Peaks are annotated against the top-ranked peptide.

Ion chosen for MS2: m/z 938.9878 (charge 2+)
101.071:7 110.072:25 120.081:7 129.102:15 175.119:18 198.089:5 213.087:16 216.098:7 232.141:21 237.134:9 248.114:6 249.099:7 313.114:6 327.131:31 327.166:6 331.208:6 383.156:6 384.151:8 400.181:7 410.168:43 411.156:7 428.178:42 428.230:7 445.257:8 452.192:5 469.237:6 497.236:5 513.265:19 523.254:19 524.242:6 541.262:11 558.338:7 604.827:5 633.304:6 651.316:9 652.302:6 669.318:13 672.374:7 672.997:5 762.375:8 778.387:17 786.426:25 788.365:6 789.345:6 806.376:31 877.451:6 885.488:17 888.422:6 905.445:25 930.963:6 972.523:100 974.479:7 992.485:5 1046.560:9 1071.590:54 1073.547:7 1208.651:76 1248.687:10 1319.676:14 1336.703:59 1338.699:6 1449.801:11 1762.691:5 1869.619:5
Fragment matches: 101.071 [immonium Q] | 110.072 [immonium H] | 175.119 [y(1)] | 198.089 [internal-NT-H2O] | 213.087 [b(2)] | 216.098 [internal-NT] | 232.141 [y(2)] | 237.134 [internal-HV] | 327.131 [b(3)] | 331.208 [y(3)] | 400.181 [a(4)] | 410.168 [b(4)-H2O] | 411.156 [b(4)-NH3] | 428.178 [b(4)] | 428.230 [y(4)-NH3] | 445.257 [y(4)] | 513.265 [a(5)] | 523.254 [b(5)-H2O] | 524.242 [b(5)-NH3] | 541.262 [b(5)] | 558.338 [y(5)] | 604.827 [y(11)++] | 651.316 [b(6)-H2O] | 652.302 [b(6)-NH3] | 669.318 [b(6)] | 672.374 [y(6)] | 778.387 [a(7)] | 786.426 [y(7)] | 788.365 [b(7)-H2O] | 789.345 [b(7)-NH3] | 806.376 [b(7)] | 877.451 [a(8)] | 885.488 [y(8)] | 888.422 [b(8)-NH3] | 905.445 [b(8)] | 972.523 [y(9)] | 974.479 [b(9)-H2O] | 992.485 [b(9)] | 1071.590 [y(10)] | 1073.547 [b(10)-H2O] | 1208.651 [y(11)] | 1319.676 [y(12)-NH3] | 1336.703 [y(12)] | 1449.801 [y(13)]
Call: PDNTIQHVSVNNLNVGR (high)
Modified residues: none | Mass error: +3.2 ppm | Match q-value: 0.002 | Source protein: Alkyl hydroperoxide reductase C (L490_3592, A0ABR4RPL5) | Organism: Bordetella bronchiseptica | Termini: one end was not made by the enzyme

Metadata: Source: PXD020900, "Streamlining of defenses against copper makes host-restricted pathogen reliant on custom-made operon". Organism(s): Bordetella bronchiseptica. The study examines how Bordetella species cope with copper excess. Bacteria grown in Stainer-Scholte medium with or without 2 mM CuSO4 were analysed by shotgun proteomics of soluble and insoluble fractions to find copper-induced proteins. Recorded for this sample: material: cells; medium: Stainer-Scholte medium. Digestion enzyme: trypsin. Run on Q Exactive.